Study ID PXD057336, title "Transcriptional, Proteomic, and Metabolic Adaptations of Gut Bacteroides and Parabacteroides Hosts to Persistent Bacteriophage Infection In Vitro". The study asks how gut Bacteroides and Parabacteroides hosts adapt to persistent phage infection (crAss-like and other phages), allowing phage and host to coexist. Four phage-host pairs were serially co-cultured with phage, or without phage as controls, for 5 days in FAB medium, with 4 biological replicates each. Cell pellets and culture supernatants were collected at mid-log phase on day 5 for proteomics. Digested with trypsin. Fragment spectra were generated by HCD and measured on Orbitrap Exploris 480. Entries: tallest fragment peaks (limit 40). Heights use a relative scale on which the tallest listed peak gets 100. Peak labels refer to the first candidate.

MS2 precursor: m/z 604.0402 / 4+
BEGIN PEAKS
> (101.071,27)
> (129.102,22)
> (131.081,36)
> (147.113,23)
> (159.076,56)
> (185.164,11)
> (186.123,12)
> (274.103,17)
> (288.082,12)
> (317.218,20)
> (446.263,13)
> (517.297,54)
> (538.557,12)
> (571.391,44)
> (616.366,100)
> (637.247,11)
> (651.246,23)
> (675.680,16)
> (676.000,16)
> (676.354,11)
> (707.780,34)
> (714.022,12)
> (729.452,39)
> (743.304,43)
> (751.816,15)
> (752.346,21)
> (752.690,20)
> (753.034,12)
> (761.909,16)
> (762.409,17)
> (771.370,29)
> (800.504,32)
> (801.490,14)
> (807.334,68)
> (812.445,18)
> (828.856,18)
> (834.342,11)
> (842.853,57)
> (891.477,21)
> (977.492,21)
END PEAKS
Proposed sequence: no peptide assigned